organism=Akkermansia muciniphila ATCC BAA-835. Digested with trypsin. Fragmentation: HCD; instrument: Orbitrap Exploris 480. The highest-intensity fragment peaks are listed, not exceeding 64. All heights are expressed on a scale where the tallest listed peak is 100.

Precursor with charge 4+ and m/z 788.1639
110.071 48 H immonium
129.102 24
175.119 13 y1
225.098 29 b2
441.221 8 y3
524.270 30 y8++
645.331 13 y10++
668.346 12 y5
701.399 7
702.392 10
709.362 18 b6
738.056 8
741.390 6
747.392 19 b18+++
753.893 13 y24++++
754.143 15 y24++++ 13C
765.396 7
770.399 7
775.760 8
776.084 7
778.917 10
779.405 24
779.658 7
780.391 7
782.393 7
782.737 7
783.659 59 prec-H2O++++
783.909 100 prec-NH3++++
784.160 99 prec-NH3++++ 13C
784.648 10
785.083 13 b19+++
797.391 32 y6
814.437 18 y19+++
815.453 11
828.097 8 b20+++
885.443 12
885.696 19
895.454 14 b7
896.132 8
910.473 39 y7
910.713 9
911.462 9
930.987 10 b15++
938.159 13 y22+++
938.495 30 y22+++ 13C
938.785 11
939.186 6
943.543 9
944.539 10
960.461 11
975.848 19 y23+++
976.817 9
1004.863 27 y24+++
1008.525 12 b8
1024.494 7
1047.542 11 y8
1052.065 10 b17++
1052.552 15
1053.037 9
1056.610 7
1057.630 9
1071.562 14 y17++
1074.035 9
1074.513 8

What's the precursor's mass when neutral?
3148.626 Da. Working: subtract the proton mass 1.00728 from the m/z, then multiply by 4.

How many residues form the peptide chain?
Residues: 25.

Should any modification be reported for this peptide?
No, nothing to report.

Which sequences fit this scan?
HSLKQDWIPVREKQDLEHLENLHER
How sure: 0.99
Next best: none